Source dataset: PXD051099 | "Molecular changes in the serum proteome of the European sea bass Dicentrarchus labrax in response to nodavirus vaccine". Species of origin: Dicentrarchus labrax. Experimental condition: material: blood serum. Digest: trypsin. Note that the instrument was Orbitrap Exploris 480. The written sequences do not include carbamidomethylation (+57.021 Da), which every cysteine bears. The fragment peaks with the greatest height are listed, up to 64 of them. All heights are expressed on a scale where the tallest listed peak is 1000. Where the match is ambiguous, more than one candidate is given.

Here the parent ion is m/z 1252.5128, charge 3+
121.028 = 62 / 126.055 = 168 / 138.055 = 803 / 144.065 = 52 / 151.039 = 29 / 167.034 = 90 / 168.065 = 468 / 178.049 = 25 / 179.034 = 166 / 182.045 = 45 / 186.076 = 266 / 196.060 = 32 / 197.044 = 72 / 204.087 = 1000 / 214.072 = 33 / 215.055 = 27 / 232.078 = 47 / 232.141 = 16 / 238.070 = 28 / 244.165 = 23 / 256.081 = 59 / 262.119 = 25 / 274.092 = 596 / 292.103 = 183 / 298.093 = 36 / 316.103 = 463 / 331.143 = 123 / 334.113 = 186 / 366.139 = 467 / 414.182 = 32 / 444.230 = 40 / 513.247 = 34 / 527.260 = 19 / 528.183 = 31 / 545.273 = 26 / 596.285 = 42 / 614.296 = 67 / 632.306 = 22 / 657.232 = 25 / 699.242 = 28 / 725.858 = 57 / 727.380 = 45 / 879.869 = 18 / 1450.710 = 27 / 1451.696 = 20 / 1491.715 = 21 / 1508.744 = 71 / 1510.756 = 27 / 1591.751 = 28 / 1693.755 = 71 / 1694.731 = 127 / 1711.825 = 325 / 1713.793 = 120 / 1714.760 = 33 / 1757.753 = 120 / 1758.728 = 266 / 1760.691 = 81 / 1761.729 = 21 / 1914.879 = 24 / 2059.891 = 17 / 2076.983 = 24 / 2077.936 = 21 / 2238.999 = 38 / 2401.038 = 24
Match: FNPVSGEVN(HexNAc5Hex4NeuAc2)GTYPK isolated at M+1 [very likely]
Mods: an N-glycan of composition HexNAc5Hex4NeuAc2 on N9; Calculated mass: 3753.5297 Da; Bonds covered: 3 of 13; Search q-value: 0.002; Precursor neutral mass: 3754.517 Da (M+1 peak); Residues whose order the peaks leave open: F1-N2, P3-S5, G6-Y12, P13-K14
Interpreted peaks:
ion	m/z
ox HexNAc fragment	138.055
ox HexNAc fragment	144.065
ox HexNAc-2H2O	168.065
ox HexNAc-H2O	186.076
ox HexNAc	204.087
y(2)	244.165
b(2)	262.119
ox NeuAc-H2O	274.092
ox NeuAc	292.103
ox HexHexNAc	366.139
b(5)-H2O	527.260
ox Hex2HexNAc	528.183
b(5)	545.273
ox HexHexNAcNeuAc	657.232
Y0	1508.744
Y1	1711.825
Y2	1914.879
Y3	2076.983
Y4	2238.999
Y5	2401.038